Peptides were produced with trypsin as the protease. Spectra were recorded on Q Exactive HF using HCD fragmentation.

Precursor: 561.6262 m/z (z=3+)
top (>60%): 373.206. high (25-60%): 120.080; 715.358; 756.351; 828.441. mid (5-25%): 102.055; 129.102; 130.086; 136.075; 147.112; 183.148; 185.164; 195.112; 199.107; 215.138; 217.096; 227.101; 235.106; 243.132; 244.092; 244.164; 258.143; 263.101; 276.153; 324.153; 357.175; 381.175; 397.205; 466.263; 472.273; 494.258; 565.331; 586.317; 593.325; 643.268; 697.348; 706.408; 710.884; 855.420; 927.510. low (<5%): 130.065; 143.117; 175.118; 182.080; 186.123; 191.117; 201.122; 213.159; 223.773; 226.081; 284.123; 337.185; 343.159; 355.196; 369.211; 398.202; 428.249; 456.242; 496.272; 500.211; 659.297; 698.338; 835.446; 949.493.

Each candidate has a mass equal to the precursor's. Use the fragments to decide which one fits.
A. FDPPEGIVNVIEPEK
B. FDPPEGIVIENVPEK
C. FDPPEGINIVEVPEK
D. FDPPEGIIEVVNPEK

Candidate B: FDPPEGIVIENVPEK. Matched fragment ions of the b and y series: 10 for A, 13 for B, 9 for C and 9 for D.

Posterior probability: 0.99
Ions assigned: 373.206 (y_3), 120.080 (Imm-F), 756.351 (b_7), 715.358 (y_6), 828.441 (y_7), 643.268 (b_6), 494.258 (PPEGI internal), 593.325 (PPEGIV internal), 855.420 (b_8), 147.112 (y_1), 227.101 (PE internal), 381.175 (PPEG internal), 586.317 (y_5), 185.164 (IV-CO internal), 129.102 (y_1-H2O), 927.510 (y_8), 263.101 (b_2), 357.175 (IEN internal), 199.107 (PE-CO internal), 235.106 (a_2), 697.348 (y_6-H2O), 324.153 (PPE internal), 472.273 (y_4), 276.153 (y_2), 130.086 (y_1-NH3), 397.205 (PEGI internal), 215.138 (IE-CO internal), 243.132 (IE internal), 244.092 (EN internal), 258.143 (y_2-H2O), 102.055 (Imm-E), 195.112 (PP internal), 710.884 (y_13^2), 456.242 (VIEN internal), 284.123 (PEG internal), 213.159 (IV internal), 343.159 (ENV internal), 355.196 (y_3-H2O), 226.081 (EN-H2O internal), 496.272 (PEGIV internal), 698.338 (y_6-NH3)